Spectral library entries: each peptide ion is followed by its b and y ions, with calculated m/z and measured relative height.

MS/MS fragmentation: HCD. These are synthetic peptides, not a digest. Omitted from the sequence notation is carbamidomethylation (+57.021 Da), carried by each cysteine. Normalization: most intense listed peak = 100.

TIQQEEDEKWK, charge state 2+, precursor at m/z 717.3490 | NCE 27
610.283  100 [y9 2+] / 1091.500  57 [y8] / 1219.559  57 [y9] / 963.442  50 [y7] / 215.139  43 [b2]
333.192  29 [y2] / 343.198  29 [b3] / 834.399  29 [y6] / 666.825  21 [y10 2+] / 147.113  14 [y1]
461.287  14 [y3] / 590.330  14 [y4] / 705.357  14 [y5] / 471.256  7 [b4] / 844.368  7 [b7]
1287.585  7 [b10]

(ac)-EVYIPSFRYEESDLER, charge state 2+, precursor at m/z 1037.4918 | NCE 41
271.129  100 [b2] / 175.119  54 [y1] / 417.246  42 [y3] / 434.192  18 [b3] / 619.305  9 [y5]
1040.453  9 [y8] / 748.347  6 [y6] / 304.162  4 [y2] / 764.357  4 [y12 2+] / 877.390  4 [y7]
1326.636  4 [b10] / 951.965  3 [y15 2+] / 1657.738  3 [b13] / 532.273  2 [y4] / 598.781  2 [y9 2+]
547.276  1 [b4] / 1034.531  1 [b8] / 1455.679  1 [b11]

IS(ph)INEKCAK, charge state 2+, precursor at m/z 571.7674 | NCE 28
749.361  100 [y6] / 506.276  48 [y4] / 635.318  39 [y5] / 431.726  32 [y7 2+] / 378.181  30 [y3]
147.113  26 [y1] / 375.184  26 [y6 2+] / 515.225  21 [y8 2+] / 862.445  17 [y7] / 218.150  15 [y2]
281.090  10 [b2] / 1029.443  3 [y8]

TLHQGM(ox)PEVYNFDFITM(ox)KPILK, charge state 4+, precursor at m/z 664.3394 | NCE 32
684.313  100 [b6] / 846.512  44 [y7] / 470.334  38 [y4] / 823.437  38 [y13 2+] / 455.708  36 [b8 2+]
537.278  34 [b5] / 872.971  32 [y14 2+] / 684.883  26 [y11 2+] / 741.905  25 [y12 2+] / 147.113  24 [y1]
910.409  22 [b8] / 959.596  19 [y8] / 187.144  18 [y3 2+] / 342.660  18 [b6 2+] / 260.197  17 [y2]
1009.477  16 [b9] / 986.018  15 [y16 2+] / 598.429  14 [y5] / 352.198  13 [b3] / 1221.691  13 [y10]
215.139  11 [b2] / 1106.664  11 [y9] / 657.681  10 [y16 3+] / 480.257  9 [b4] / 505.242  9 [b9 2+]
553.836  9 [y9 2+] / 391.187  8 [b7 2+] / 745.464  8 [y6] / 781.366  8 [b7] / 611.349  6 [y10 2+]
1368.760  6 [y11] / 423.760  4 [y7 2+] / 1482.802  4 [y12] / 249.160  3 [y6 3+] / 586.774  3 [b10 2+]

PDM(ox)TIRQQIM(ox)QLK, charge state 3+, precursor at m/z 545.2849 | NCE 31
768.897  100 [y12 2+] / 904.492  59 [y7] / 213.087  38 [b2] / 147.113  33 [y1] / 711.384  33 [y11 2+]
637.866  25 [y10 2+] / 550.282  24 [b9 2+] / 260.197  21 [y2] / 493.740  19 [b8 2+] / 587.342  19 [y9 2+]
623.800  19 [b10 2+] / 360.122  17 [b3] / 535.291  13 [y4] / 530.800  6 [y8 2+] / 687.829  6 [b11 2+]
986.472  6 [b8]